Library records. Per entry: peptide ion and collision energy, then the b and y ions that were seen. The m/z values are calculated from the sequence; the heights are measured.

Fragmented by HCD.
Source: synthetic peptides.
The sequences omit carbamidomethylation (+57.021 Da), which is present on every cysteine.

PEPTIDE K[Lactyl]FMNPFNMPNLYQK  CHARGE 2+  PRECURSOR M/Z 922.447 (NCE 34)
```
(147.113,227) "y1"
(275.171,167) "y2"
(348.192,999) "b2"
(438.235,420) "y3"
(479.232,682) "b3"
(551.319,199) "y4"
(593.275,112) "b4"
(762.414,800) "y6"
(893.455,213) "y7"
(1007.498,382) "y8"
(1251.619,385) "y10"
```

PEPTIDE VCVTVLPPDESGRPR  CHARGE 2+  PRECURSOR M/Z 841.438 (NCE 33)
```
(175.119,76) "y1"
(260.106,289) "b2"
(272.172,81) "y2"
(359.175,159) "b3"
(457.228,43) "y8²⁺"
(460.222,240) "b4"
(505.754,385) "y9²⁺"
(559.291,112) "b5"
(562.296,137) "y10²⁺"
(572.326,94) "y5"
(662.354,80) "y12²⁺"
(672.375,32) "b6"
(701.369,244) "y6"
(711.889,61) "y13²⁺"
(791.904,89) "y14²⁺"
(816.396,54) "y7"
(913.449,153) "y8"
(1010.501,999) "y9"
(1123.585,278) "y10"
(1222.654,72) "y11"
(1323.702,72) "y12"
(1410.705,50) "b13"
(1422.770,42) "y13"
```

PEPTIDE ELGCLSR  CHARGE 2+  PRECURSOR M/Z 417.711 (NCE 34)
```
(175.119,354) "y1"
(262.151,411) "y2"
(268.136,89) "y4²⁺"
(375.235,537) "y3"
(535.266,192) "y4"
(592.287,999) "y5"
(705.371,55) "y6"
```

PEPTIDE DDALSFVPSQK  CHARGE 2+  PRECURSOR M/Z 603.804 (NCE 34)
```
(147.113,170) "y1"
(231.061,560) "b2"
(275.171,48) "y2"
(302.098,539) "b3"
(362.203,85) "y3"
(415.182,55) "b4"
(459.256,999) "y4"
(558.325,161) "y5"
(705.393,236) "y6"
(792.425,340) "y7"
(905.509,74) "y8"
```

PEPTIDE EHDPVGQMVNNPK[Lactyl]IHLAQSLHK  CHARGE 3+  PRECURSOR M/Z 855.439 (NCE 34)
```
(147.113,217) "y1"
(267.109,999) "b2"
(284.172,397) "y2"
(382.136,953) "b3"
(672.393,289) "y11²⁺"
(683.383,373) "y6"
(786.436,112) "y13²⁺"
(796.468,172) "y7"
(894.377,146) "b8"
(933.526,449) "y8"
(994.031,216) "y17²⁺"
(1046.611,242) "y9"
(1092.091,176) "y19²⁺"
(1343.779,478) "y11"
(1457.822,151) "y12"
(1571.865,177) "y13"
```

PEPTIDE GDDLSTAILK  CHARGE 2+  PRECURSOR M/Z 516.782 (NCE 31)
```
(147.113,524) "y1"
(173.056,643) "b2"
(260.197,501) "y2"
(288.083,706) "b3"
(401.167,30) "b4"
(444.318,96) "y4"
(545.366,173) "y5"
(632.398,999) "y6"
(660.284,7) "b7"
(745.482,205) "y7"
(773.368,15) "b8"
(860.509,298) "y8"
```

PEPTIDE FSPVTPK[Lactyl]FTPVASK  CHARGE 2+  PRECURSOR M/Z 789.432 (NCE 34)
```
(147.113,85) "y1"
(234.145,92) "y2"
(235.108,51) "b2"
(305.182,117) "y3"
(332.160,28) "b3"
(404.250,11) "y4"
(431.229,47) "b4"
(475.271,14) "y8²⁺"
(501.303,383) "y5"
(523.798,350) "y9²⁺"
(532.277,25) "b5"
(574.322,164) "y10²⁺"
(602.351,163) "y6"
(629.329,21) "b6"
(672.382,36) "y12²⁺"
(749.419,169) "y7"
(949.535,93) "y8"
(1046.588,999) "y9"
(1147.636,440) "y10"
(1246.704,48) "y11"
(1343.757,62) "y12"
```

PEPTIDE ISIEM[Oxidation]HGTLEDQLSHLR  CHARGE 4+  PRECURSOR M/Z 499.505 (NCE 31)
```
(175.119,243) "y1"
(201.123,915) "b2"
(209.131,50) "y5³⁺"
(213.135,18) "y3²⁺"
(256.651,70) "y4²⁺"
(288.203,116) "y2"
(313.193,31) "y5²⁺"
(314.207,183) "b3"
(377.222,28) "y6²⁺"
(425.262,134) "y3"
(434.735,51) "y7²⁺"
(443.210,70) "b8²⁺"
(499.752,999) "b9²⁺"
(512.294,404) "y4"
(518.256,23) "y13³⁺"
(561.270,105) "y14³⁺"
(598.965,47) "y15³⁺"
(621.787,37) "b11²⁺"
(625.378,112) "y5"
(627.976,82) "y16³⁺"
(634.833,19) "y11²⁺"
(703.363,155) "y12²⁺"
(753.437,41) "y6"
(776.880,20) "y13²⁺"
(784.366,16) "b7"
(841.402,23) "y14²⁺"
(868.464,27) "y7"
(885.413,501) "b8"
(997.506,102) "y8"
(998.498,46) "b9"
(1211.638,6) "y10"
(1268.659,13) "y11"
(1370.626,9) "b12"
(1405.718,13) "y12"
```

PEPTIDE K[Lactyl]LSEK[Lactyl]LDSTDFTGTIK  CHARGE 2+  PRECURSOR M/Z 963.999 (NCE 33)
```
(147.113,341) "y1"
(260.197,458) "y2"
(314.207,733) "b2"
(401.239,677) "b3"
(418.266,284) "y4"
(519.314,281) "y5"
(530.282,315) "b4"
(666.382,427) "y6"
(730.398,130) "b5"
(781.409,197) "y7"
(882.457,177) "y8"
(969.489,582) "y9"
(1084.516,999) "y10"
(1197.600,938) "y11"
(1397.716,392) "y12"
(1526.758,306) "y13"
(1613.791,682) "y14"
```

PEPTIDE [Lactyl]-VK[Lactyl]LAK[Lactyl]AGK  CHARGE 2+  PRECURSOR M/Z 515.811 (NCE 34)
```
(147.113,75) "y1"
(172.097,117) "b1"
(204.134,155) "y2"
(275.171,369) "y3"
(330.208,5) "y6²⁺"
(372.213,519) "b2"
(414.247,3) "b6²⁺"
(430.266,134) "y7²⁺"
(475.287,381) "y4"
(485.297,85) "b3"
(546.325,727) "y5"
(556.334,29) "b4"
(659.409,999) "y6"
(859.525,330) "y7"
```

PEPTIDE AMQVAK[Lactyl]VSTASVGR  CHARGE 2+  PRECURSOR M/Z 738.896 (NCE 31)
```
(175.119,93) "y1"
(203.085,272) "b2"
(232.140,178) "y2"
(331.143,743) "b3"
(331.209,62) "y3"
(418.241,180) "y4"
(430.212,243) "b4"
(488.775,30) "y9²⁺"
(489.278,153) "y5"
(501.249,167) "b5"
(524.293,31) "y10²⁺"
(590.326,239) "y6"
(637.857,32) "y12²⁺"
(677.358,999) "y7"
(701.365,103) "b6"
(776.426,893) "y8"
(800.433,27) "b7"
(887.466,18) "b8"
(976.542,744) "y9"
(988.513,8) "b9"
(1047.579,978) "y10"
(1059.550,21) "b10"
(1146.648,505) "y11"
(1274.706,80) "y12"
```

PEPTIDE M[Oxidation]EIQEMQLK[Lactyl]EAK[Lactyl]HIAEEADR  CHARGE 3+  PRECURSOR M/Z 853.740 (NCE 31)
```
(175.119,453) "y1"
(181.095,21) "y3²⁺"
(277.085,868) "b2"
(290.146,94) "y2"
(361.183,176) "y3"
(390.169,999) "b3"
(402.198,23) "y7²⁺"
(470.728,25) "y8²⁺"
(490.226,160) "y4"
(518.228,79) "b4"
(570.786,12) "y9²⁺"
(606.304,197) "y10²⁺"
(610.289,41) "b9²⁺"
(619.268,69) "y5"
(647.271,142) "b5"
(670.826,12) "y11²⁺"
(690.305,385) "y6"
(710.328,74) "b11²⁺"
(770.884,195) "y12²⁺"
(778.311,30) "b6"
(803.389,345) "y7"
(810.386,71) "b12²⁺"
(827.426,223) "y13²⁺"
(891.455,225) "y14²⁺"
(906.370,37) "b7"
(935.458,52) "b14²⁺"
(940.448,283) "y8"
(956.975,375) "y15²⁺"
(1019.454,45) "b8"
(1021.497,238) "y16²⁺"
(1035.498,5) "b16²⁺"
(1085.526,256) "y17²⁺"
(1140.564,248) "y9"
(1142.068,190) "y18²⁺"
(1206.589,9) "y19²⁺"
(1211.601,97) "y10"
(1340.644,268) "y11"
(1540.760,99) "y12"
(1653.844,6) "y13"
(1912.943,7) "y15"
```

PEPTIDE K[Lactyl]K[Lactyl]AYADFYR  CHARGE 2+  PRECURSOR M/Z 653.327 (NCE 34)
```
(175.119,153) "y1"
(338.182,28) "y2"
(401.239,160) "b2"
(472.277,145) "b3"
(485.251,239) "y3"
(553.269,8) "y8²⁺"
(600.278,59) "y4"
(635.340,7) "b4"
(671.315,136) "y5"
(821.404,6) "b6"
(834.378,307) "y6"
(905.415,999) "y7"
(1105.531,276) "y8"
```